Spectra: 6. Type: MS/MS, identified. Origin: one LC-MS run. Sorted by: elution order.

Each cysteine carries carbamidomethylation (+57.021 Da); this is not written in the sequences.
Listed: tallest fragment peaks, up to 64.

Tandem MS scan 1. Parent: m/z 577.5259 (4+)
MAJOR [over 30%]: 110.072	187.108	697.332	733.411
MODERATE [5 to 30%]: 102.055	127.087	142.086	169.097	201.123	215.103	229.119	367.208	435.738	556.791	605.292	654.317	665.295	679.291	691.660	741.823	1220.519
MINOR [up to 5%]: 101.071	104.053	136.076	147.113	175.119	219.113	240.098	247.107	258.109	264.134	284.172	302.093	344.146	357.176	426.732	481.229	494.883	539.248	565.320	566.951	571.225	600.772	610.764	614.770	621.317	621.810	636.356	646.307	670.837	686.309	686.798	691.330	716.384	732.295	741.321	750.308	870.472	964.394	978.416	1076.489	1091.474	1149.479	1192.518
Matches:
* DVEFDRSDVEGNAHPAGPHVR with an M+3 precursor: 99%
Modifications: none; Calculated mass: 2303.0679 Da; Share of listed intensity explained: 73%; Bonds covered: 12 of 20
Labelled peaks: 102.055 is E immonium, 110.072 is H immonium, 169.097 is int. PA, 175.119 is y1, 187.108 is a2, 201.123 is int. VE-CO, 215.103 is b2, 229.119 is int. VE, 344.146 is b3, 367.208 is y7 2+, 435.738 is y8 2+, 556.791 is y11 2+, 565.320 is y5, 566.951 is y16 3+, 605.292 is y17 3+, 621.317 is y12 2+, 636.356 is y6, 654.317 is y18 3+, 697.332 is y19 3+, 716.384 is y7-NH3, 733.411 is y7, 870.472 is y8, 964.394 is b8, 1192.518 is b10

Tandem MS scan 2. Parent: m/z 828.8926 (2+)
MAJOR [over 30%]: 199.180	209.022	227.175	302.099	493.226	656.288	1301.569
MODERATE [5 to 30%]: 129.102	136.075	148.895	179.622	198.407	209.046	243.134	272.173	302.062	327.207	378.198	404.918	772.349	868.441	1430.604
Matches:
* ILEN[Deamidated]GNM[Oxidation]VIYDSSGK: 90%
* ILENGN[Deamidated]M[Oxidation]VIYDSSGK: 5%
Modifications: deamidation on N4 and oxidation on M7; Calculated mass: 1655.7713 Da; Share of listed intensity explained: 72%; Bonds covered: 7 of 14
Labelled peaks for the leading candidate: 129.102 is y1-H2O, 136.075 is Y immonium, 199.180 is a2, 227.175 is b2, 243.134 is int. LE, 302.099 is int. EN[Deamidated]G, 378.198 is y4, 493.226 is y5, 656.288 is y6, 772.349 is y14 2+, 868.441 is y8, 1301.569 is y12, 1430.604 is y13

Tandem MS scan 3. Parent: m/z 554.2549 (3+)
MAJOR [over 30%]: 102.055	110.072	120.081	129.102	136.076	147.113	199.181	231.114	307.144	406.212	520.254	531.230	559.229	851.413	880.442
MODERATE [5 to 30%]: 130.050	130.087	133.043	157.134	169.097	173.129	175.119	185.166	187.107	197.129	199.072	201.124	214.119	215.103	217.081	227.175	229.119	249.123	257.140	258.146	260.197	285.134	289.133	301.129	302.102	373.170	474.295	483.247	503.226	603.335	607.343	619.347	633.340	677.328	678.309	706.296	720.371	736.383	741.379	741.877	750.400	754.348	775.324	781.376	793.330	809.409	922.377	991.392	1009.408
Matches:
* EFYHFSESLNVCK with an M+1 precursor: 99%
Modifications: only the fixed ones; Calculated mass: 1658.7399 Da; Share of listed intensity explained: 58%; Bonds covered: 6 of 12
Labelled peaks: 102.055 is a1, 110.072 is H immonium, 120.081 is F immonium, 129.102 is y1-H2O, 130.087 is y1-NH3, 133.043 is C(cam) immonium, 136.076 is Y immonium, 147.113 is y1, 173.129 is int. SL-CO, 199.072 is int. SE-H2O, 201.124 is int. SL, 214.119 is int. NV, 217.081 is int. SE, 249.123 is a2, 257.140 is int. HF-CO, 285.134 is int. HF, 289.133 is y2-H2O, 301.129 is int. YH, 307.144 is y2, 406.212 is y3, 503.226 is y4-NH3, 520.254 is y4, 559.229 is b4-H2O, 633.340 is y5, 706.296 is b5-H2O, 720.371 is y6, 793.330 is b6-H2O, 922.377 is b7-H2O, 1009.408 is b8-H2O

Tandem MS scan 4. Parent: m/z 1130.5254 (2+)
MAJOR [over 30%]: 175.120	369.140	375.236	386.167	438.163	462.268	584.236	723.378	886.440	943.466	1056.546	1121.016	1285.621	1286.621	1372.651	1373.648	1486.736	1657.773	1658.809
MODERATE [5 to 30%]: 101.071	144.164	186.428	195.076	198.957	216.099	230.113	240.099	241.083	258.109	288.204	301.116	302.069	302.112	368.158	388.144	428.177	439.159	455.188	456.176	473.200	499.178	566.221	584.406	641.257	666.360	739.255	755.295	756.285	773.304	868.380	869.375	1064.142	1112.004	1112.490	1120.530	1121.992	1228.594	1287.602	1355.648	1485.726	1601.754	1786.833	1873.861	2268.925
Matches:
* QEQSQGDLSGGDLGYGGFSSLR with an M+2 precursor: 99%
Modifications: none; Calculated mass: 2257.0247 Da; Share of listed intensity explained: 81%; Bonds covered: 17 of 21
Labelled peaks: 101.071 is a1, 175.120 is y1, 216.099 is int. QS, 230.113 is a2, 240.099 is b2-H2O, 241.083 is b2-NH3, 258.109 is b2, 288.204 is y2, 301.116 is int. QGD, 368.158 is b3-H2O, 369.140 is b3-NH3, 375.236 is y3, 386.167 is b3, 388.144 is int. SQGD, 455.188 is b4-H2O, 456.176 is b4-NH3, 462.268 is y4, 473.200 is b4, 584.236 is b5-NH3, 641.257 is b6-NH3, 666.360 is y6, 723.378 is y7, 755.295 is b7-H2O, 756.285 is b7-NH3, 773.304 is b7, 868.380 is b8-H2O, 869.375 is b8-NH3, 886.440 is y8, 943.466 is y9, 1056.546 is y10, 1120.530 is precursor-H2O 2+, 1121.016 is precursor-NH3 2+, 1228.594 is y12, 1285.621 is y13, 1286.621 is y13 isotope, 1372.651 is y14, 1373.648 is y14 isotope, 1485.726 is y15, 1486.736 is y15 isotope, 1657.773 is y17

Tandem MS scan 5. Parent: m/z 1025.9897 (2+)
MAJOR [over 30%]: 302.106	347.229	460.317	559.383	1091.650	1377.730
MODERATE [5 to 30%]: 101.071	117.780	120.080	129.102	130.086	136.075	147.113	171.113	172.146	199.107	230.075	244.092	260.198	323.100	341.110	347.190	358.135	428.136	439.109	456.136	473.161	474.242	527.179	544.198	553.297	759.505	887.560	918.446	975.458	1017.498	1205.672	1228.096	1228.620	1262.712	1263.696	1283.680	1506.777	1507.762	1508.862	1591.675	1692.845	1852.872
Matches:
* DNQDAEDGNGFQSIVISLK with an M+1 precursor: 99%
Modifications: none; Calculated mass: 2048.9651 Da; Share of listed intensity explained: 70%; Bonds covered: 15 of 18
Labelled peaks: 101.071 is Q immonium, 120.080 is F immonium, 129.102 is y1-H2O, 130.086 is y1-NH3, 147.113 is y1, 230.075 is b2, 244.092 is int. QD, 260.198 is y2, 341.110 is b3-NH3, 347.229 is y3, 358.135 is b3, 456.136 is b4-NH3, 460.317 is y4, 473.161 is b4, 527.179 is b5-NH3, 544.198 is b5, 559.383 is y5, 759.505 is y7, 887.560 is y8, 1091.650 is y10, 1205.672 is y11, 1262.712 is y12, 1377.730 is y13, 1506.777 is y14, 1692.845 is y16

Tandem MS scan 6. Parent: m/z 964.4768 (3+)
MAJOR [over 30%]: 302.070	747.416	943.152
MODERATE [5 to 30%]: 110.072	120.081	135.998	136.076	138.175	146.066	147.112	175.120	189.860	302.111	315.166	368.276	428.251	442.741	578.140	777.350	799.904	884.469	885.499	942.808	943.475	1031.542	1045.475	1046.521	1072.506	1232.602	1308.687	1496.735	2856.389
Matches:
* VTNLSEDTREPDLM[Oxidation]ELFHPFGAVTR with an M+1 precursor: 90%
Modifications: oxidation on M14; Calculated mass: 2889.3967 Da; Share of listed intensity explained: 41%; Bonds covered: 6 of 24
Labelled peaks: 110.072 is H immonium, 120.081 is F immonium, 175.120 is y1, 315.166 is b3, 428.251 is b4, 442.741 is y8 2+, 747.416 is y7, 884.469 is y8, 942.808 is precursor-CH4SO 3+, 1031.542 is y9, 1072.506 is b18 2+

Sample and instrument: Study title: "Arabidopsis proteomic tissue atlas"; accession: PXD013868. The biological source of the sample is Arabidopsis thaliana. Conditions of this sample: strain: Columbia-0; genotype: wild type. Proteins were digested with trypsin. Instrument: Q Exactive HF; fragmentation: HCD.